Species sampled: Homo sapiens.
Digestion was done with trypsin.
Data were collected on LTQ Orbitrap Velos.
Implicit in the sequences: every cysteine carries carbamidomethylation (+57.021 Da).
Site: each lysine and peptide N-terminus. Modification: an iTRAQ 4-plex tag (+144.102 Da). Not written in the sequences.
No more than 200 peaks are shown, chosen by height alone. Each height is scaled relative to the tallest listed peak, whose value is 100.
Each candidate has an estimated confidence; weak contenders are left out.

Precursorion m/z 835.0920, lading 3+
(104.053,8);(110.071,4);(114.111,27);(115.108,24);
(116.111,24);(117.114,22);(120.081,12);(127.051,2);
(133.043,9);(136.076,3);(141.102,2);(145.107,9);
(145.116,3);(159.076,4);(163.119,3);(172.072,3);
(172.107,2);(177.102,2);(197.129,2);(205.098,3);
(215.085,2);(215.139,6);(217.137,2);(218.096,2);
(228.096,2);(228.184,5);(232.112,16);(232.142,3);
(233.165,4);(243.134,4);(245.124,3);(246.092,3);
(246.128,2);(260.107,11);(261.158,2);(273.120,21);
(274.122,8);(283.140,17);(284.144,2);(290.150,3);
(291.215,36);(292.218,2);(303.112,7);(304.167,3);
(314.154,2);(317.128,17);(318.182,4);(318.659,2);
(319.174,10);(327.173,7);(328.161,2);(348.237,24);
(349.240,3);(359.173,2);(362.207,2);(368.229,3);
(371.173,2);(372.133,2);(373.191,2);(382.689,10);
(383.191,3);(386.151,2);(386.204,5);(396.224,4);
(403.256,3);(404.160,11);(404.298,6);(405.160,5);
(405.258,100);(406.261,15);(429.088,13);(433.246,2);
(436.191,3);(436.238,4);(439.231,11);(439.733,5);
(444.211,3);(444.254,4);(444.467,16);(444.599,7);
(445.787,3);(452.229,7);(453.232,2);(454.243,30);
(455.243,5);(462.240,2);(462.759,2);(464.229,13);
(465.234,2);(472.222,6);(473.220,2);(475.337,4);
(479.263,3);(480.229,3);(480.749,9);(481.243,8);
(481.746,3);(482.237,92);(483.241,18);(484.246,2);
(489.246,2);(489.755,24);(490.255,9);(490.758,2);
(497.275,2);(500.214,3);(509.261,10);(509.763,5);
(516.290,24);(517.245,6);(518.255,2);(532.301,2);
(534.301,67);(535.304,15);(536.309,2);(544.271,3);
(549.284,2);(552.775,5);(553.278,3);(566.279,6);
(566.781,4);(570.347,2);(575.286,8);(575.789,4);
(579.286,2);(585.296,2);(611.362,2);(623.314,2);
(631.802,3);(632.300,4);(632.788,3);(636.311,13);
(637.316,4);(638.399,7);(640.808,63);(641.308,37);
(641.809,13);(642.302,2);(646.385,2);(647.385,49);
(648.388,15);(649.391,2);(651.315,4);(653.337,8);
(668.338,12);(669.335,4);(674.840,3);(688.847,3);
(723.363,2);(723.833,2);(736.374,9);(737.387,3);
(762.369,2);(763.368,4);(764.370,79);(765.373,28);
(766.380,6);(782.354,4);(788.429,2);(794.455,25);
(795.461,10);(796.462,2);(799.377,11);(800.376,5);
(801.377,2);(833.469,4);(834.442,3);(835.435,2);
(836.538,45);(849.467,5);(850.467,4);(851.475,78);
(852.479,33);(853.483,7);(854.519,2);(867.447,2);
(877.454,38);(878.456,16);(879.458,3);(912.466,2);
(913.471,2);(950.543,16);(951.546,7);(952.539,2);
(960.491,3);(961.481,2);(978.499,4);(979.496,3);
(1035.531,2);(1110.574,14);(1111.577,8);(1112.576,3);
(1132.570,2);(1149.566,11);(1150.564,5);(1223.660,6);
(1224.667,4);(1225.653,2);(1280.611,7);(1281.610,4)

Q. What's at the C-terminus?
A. Lysine (K)

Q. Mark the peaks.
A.
ion	m/z
y1	291.215
y2	348.237
y3	405.258
y4	534.301
y5	647.385
y6	794.455
y7	851.475
y8	950.543
y9	1110.574
y10	1223.660
b1	232.142
b2	319.174
b3	482.237
b4	579.286
b5	636.311
b6	764.370
b7	877.454
b8	978.499
b9	1035.531
b10	1149.566
b11	1280.611
y4-H2O	516.290
y7-H2O	833.469
b3-H2O	464.229
b8-H2O	960.491
b8-NH3	961.481
a3	454.243
a6	736.374
internal-TG	159.076
internal-GN	172.072
internal-GF-CO	177.102
internal-IT-H2O	197.129
internal-GF	205.098
internal-IT	215.139
internal-NM-CO	218.096
internal-CV-CO	232.112
internal-FL-CO	233.165
internal-LE	243.134
internal-NM	246.092
internal-IC-CO	246.128
internal-CV	260.107
internal-FL	261.158
internal-TGN	273.120
internal-IC	274.122
internal-PGQ	283.140
internal-GNM	303.112
internal-VGF	304.167
internal-CVG	317.128
internal-GFL	318.182
internal-NMI	359.173
internal-ICV	373.191
internal-ITGN	386.204
internal-PGQI	396.224
internal-TGNM	404.160
internal-MIC	405.160
internal-PGQIT	497.275
immonium M	104.053
immonium F	120.081
immonium C(cam)	133.043
immonium Y	136.076
reporter	114.111
reporter	115.108
reporter	116.111
reporter	117.114
internal-PGQ M+1	284.144
y1 M+1	292.218
y2 M+1	349.240
y3 M+1	406.261
a3 M+1	455.243
b3-H2O M+1	465.234
b3 M+1	483.241
b3 M+2	484.246
y4 M+1	535.304
y4 M+2	536.309
b5 M+1	637.316
y5 M+1	648.388
y5 M+2	649.391
b6 M+1	765.373
b6 M+2	766.380
y6 M+1	795.461
y6 M+2	796.462
y7 M+1	852.479
y7 M+2	853.483
b7 M+1	878.456
b7 M+2	879.458
y8 M+1	951.546
b8 M+1	979.496
y9 M+1	1111.577
y9 M+2	1112.576
b10 M+1	1150.564
y10 M+1	1224.667
b11 M+1	1281.610

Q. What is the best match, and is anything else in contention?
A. SSYPGQITGNMICVGFLEGGK (confident)

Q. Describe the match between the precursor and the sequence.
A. Against the calculated m/z of 835.0903, the error is +2.0 ppm.

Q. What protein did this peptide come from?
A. Trypsin (P00761, Sus scrofa), residues 158 to 178.

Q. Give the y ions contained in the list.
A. y1, y2, y3, y4, y5, y6, y7, y8, y9 and y10.

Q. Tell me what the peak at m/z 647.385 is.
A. Ion y5 is the peak at m/z 647.385: the last 5 residues (LEGGK), charge 1+.